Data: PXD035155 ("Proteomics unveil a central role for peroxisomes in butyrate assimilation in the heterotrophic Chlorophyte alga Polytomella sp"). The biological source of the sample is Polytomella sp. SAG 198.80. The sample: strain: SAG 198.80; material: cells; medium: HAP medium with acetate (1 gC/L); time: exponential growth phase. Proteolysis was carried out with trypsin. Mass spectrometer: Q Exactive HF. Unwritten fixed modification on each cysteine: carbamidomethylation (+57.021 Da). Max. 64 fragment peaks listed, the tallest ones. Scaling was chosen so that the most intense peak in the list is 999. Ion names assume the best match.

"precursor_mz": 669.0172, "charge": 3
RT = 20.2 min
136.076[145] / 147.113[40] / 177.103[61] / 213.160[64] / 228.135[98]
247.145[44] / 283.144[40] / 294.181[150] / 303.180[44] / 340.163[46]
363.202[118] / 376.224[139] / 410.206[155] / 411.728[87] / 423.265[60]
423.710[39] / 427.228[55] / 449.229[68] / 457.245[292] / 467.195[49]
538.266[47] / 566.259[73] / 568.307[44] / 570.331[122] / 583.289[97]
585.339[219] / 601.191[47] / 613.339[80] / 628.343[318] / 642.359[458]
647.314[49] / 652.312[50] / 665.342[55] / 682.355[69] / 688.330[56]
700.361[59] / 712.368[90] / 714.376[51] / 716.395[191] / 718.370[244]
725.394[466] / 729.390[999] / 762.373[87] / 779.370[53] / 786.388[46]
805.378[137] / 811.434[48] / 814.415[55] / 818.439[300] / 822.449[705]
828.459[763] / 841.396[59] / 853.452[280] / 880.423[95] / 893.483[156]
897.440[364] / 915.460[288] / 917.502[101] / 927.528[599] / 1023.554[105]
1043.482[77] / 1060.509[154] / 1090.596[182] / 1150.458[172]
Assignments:
147.113	y1 +K
585.339	y5
642.359	y6 +G
729.390	y7 +S
828.459	y8 +V
927.528	y9 +V
1090.596	y10 +Y
228.135	b2 +VQ
613.339	b6
700.361	b7 +S
814.415	b8 +N
915.460	b9 +T
568.307	y5-NH3
712.368	y7-NH3
811.434	y8-NH3
682.355	b7-H2O
897.440	b9-H2O
1060.509	b10-H2O
340.163	int PNQ
136.076	immonium Y
Best hit: VQASLNSNTYVVSGPNQVK
Estimated confidence: 99%
Modifications: none | Elemental formula: C86H141N25O30 | Monoisotopic mass: 2004.0276 Da | Share of listed intensity explained: 46% | From protein: Nascent polypeptide-associated complex subunit beta (PPAR00522_LOCUS12989, A0A6U0WIK2) | Protein positions: 73-91 | Neutral mass: 2004.030 Da | Residues the ladder does not order: V1-Q2, A3-N6, P15-V18